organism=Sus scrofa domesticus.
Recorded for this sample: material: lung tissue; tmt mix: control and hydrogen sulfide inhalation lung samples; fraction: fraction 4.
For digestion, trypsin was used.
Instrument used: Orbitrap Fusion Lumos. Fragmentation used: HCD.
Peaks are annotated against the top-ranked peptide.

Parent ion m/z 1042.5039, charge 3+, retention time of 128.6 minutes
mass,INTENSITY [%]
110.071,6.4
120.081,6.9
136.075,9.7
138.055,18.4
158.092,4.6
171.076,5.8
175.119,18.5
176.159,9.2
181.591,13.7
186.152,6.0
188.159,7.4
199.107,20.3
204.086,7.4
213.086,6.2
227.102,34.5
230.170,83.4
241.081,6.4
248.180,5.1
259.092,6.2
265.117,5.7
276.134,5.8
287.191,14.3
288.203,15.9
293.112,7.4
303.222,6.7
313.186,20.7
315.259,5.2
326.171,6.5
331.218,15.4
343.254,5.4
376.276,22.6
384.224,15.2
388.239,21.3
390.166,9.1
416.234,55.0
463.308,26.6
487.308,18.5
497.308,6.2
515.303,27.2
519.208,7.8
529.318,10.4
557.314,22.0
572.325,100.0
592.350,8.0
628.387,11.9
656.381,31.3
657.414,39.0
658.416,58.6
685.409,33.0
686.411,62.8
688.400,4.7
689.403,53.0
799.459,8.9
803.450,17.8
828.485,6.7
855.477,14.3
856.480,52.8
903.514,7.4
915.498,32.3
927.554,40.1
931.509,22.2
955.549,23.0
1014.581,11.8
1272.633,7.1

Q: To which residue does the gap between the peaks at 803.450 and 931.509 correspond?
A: The observed gap, 128.059, agrees with the residue mass of glutamine (Q), 128.059.

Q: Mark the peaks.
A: [(120.081, "imm(F)"), (136.075, "imm(Y)"), (230.170, "cleaved tag"), (303.222, "a1+"), (326.171, "internal PEV"), (331.218, "b1+"), (376.276, "y1+"), (390.166, "internal PEY"), (463.308, "y2+"), (519.208, "internal PEYE"), (529.318, "a3+"), (557.314, "b3+"), (592.350, "y3+"), (628.387, "a4+"), (656.381, "b4+"), (689.403, "y4+"), (803.450, "b5+"), (903.514, "a6+"), (915.498, "y6+"), (931.509, "b6+"), (1272.633, "b9-CH4SO+")]

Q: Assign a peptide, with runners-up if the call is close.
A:
1) (tmt)-TPEVFQM(ox)EEQPEYEEVPEPESK(tmt) (very high)

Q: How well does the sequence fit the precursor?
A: Theoretical m/z = 1042.5020, thus error = +1.9 ppm.

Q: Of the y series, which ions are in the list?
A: y1, y2, y3, y4 and y6.

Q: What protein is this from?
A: Hematopoietic lineage cell-specific protein (A0A8D1CIQ0), residues 348 to 369 (not unique: other genes encoding it, 11).

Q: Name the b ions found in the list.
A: b1, b3, b4, b5 and b6.